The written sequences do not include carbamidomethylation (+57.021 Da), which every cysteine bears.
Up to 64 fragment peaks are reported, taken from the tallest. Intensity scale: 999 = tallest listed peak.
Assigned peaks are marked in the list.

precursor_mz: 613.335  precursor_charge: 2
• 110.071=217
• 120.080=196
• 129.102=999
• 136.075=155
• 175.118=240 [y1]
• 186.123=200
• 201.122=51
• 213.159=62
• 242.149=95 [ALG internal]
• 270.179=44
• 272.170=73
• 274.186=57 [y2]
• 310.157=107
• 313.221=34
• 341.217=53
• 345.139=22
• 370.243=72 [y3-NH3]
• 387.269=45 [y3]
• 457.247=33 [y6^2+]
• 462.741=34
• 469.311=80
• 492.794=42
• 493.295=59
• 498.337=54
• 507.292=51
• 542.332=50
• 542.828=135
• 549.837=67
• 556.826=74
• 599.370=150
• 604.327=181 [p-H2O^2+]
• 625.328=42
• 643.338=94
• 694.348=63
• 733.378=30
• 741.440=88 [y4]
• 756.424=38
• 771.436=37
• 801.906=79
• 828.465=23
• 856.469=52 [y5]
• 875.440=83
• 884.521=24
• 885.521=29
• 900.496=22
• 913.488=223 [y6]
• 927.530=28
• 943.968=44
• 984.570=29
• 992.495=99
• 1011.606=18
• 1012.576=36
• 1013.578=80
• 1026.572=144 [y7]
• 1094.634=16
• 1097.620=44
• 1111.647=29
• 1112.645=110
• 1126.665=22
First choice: QALGDK[Biotin]IVR, high, 90%
Modified residues: biotinylation on K6; Chemical formula: C53H92N16O15S; Monoisotopic mass: 1224.6649 Da; Explained intensity: 23%; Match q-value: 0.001; Source protein: Ubiquitin carboxyl-terminal hydrolase 10 (USP10, Q14694); Residues: 483-491; Precursor neutral mass: 1224.655 Da

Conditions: This sample is of Homo sapiens origin. For digestion, trypsin was used. Acquired with HCD fragmentation.